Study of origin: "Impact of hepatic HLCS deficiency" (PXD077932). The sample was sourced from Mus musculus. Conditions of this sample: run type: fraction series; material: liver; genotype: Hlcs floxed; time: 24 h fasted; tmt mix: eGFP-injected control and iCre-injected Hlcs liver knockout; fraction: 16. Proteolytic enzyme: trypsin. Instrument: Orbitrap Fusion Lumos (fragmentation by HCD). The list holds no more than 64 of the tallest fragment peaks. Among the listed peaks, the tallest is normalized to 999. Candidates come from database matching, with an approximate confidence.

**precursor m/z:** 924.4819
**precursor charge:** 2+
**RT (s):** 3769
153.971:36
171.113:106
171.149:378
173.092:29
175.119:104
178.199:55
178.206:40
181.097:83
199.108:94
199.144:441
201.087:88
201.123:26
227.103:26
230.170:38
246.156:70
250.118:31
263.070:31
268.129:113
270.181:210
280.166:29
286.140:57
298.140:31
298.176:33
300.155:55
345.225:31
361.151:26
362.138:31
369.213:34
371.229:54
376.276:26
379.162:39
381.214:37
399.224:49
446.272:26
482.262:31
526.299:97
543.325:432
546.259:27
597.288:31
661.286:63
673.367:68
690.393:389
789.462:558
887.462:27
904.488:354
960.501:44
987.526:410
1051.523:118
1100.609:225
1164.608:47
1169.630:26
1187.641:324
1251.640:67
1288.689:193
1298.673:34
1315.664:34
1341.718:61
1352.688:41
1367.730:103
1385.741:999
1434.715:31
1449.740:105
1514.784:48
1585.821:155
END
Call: VVAEPTSLM(+15.99)DVFPTVAR
Conf.: firm
Modified residues: oxidation on M9 | Formula: C82H134N20O26S | Mass error: -0.3 ppm | Bond coverage: 15 of 16 | Measured neutral mass: 1846.949 Da
Fragment ions: {"171.113": "internal VA", "171.149": "a(2)", "173.092": "internal AE-CO", "175.119": "y(1)", "181.097": "internal PT-H2O", "199.108": "internal PT", "199.144": "b(2)", "201.087": "internal AE", "201.123": "internal SL", "227.103": "internal EP", "246.156": "y(2)", "263.070": "internal M(+15.99)D", "268.129": "internal PTS-H2O", "270.181": "b(3)", "280.166": "internal PTV-H2O", "286.140": "internal PTS", "298.140": "internal AEP", "298.176": "internal PTV", "300.155": "internal VAE", "345.225": "y(3)", "362.138": "internal M(+15.99)DV", "369.213": "internal PTVA", "371.229": "a(4)", "381.214": "b(4)-H2O", "399.224": "b(4)", "446.272": "y(4)", "526.299": "y(5)-NH3", "543.325": "y(5)", "546.259": "internal PTSLM(+15.99)", "661.286": "internal PTSLM(+15.99)D", "673.367": "y(6)-NH3", "690.393": "y(6)", "789.462": "y(7)", "887.462": "y(8)-NH3", "904.488": "y(8)", "987.526": "y(9)-CH4SO", "1051.523": "y(9)", "1100.609": "y(10)-CH4SO", "1164.608": "y(10)", "1187.641": "y(11)-CH4SO", "1251.640": "y(11)", "1288.689": "y(12)-CH4SO", "1352.688": "y(12)", "1385.741": "y(13)-CH4SO", "1449.740": "y(13)", "1514.784": "y(14)-CH4SO", "1585.821": "y(15)-CH4SO"}